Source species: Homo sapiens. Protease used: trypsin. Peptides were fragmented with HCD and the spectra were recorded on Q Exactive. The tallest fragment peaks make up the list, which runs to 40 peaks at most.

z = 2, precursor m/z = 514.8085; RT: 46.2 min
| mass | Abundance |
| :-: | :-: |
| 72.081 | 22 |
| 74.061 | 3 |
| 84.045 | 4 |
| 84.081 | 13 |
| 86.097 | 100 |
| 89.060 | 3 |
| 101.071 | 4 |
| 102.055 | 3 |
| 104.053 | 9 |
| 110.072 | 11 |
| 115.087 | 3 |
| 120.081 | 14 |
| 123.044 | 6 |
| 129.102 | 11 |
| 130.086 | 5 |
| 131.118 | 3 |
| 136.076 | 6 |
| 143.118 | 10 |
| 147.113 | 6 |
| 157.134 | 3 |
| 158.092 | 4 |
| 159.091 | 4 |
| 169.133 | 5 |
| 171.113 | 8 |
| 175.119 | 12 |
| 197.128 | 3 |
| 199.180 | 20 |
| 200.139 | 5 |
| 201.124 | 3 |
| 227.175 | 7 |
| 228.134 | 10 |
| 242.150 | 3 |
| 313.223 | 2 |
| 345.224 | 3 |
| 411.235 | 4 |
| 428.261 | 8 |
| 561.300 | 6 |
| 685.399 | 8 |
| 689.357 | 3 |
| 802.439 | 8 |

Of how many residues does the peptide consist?
The peptide is 9 residues long.

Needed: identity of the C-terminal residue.
Arginine, symbol R.

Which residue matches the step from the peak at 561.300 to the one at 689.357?
The step is 128.057; glutamine (Q) has residue mass 128.059 and matches it.

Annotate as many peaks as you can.
175.119 [y1+] | 345.224 [y3+] | 561.300 [y5+] | 689.357 [y6+] | 802.439 [y7+] | 227.175 [b2+] | 158.092 [y1-NH3+] | 199.180 [a2+] | 143.118 [int. GL-CO] | 171.113 [int. GL] | 242.150 [int. LQ] | 84.045 [imm(E-H2O)] | 86.097 [imm(L/I)] | 101.071 [imm(Q)] | 102.055 [imm(E)]

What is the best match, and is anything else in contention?
IILQSEGLR
Probability correct: 0.99

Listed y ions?
y1, y3, y5, y6 and y7.

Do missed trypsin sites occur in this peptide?
Zero missed sites.